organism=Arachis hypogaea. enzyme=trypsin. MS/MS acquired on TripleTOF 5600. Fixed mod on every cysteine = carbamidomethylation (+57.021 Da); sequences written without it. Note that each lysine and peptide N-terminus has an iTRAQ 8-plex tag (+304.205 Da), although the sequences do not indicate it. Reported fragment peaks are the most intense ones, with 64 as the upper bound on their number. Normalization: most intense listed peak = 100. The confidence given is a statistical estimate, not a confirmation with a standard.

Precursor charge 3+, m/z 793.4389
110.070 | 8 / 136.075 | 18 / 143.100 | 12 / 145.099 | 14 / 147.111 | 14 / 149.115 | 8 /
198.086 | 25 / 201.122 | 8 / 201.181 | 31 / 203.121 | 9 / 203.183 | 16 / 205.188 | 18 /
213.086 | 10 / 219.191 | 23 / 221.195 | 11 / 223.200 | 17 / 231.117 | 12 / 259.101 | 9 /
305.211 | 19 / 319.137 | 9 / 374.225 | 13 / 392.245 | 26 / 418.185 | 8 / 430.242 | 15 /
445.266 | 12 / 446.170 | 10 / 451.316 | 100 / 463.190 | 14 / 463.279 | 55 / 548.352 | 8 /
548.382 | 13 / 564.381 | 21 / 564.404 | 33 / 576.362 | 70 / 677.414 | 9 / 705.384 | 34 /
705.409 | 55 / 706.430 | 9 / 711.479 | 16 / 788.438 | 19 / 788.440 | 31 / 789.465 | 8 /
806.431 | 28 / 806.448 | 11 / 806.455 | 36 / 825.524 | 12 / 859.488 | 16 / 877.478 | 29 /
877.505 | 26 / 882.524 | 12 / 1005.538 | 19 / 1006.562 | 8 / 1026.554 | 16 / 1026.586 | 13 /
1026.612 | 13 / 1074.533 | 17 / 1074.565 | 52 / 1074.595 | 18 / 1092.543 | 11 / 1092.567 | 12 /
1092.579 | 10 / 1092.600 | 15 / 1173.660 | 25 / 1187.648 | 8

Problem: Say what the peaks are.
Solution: 451.316 -> y(1) | 564.404 -> y(2) | 711.479 -> y(3) | 825.524 -> y(4) | 882.524 -> y(5) | 1026.586 -> y(7) | 1173.660 -> y(8) | 392.245 -> b(1) | 463.279 -> b(2) | 576.362 -> b(3) | 705.409 -> b(4) | 806.455 -> b(5) | 877.505 -> b(6) | 1005.538 -> b(7) | 1092.579 -> b(8) | 445.266 -> b(2)-H2O | 788.440 -> b(5)-H2O | 859.488 -> b(6)-H2O | 1074.565 -> b(8)-H2O | 1187.648 -> b(9)-H2O | 548.382 -> a(3) | 677.414 -> a(4) | 201.122 -> SL internal | 259.101 -> SGN internal | 319.137 -> GNF internal | 305.211 -> tag ion

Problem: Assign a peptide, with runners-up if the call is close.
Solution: SALETAQSLFGSGNFIK (confidence 99%)

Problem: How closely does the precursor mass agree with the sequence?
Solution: Since the calculated m/z is 793.4440, the error works out to -6.5 ppm.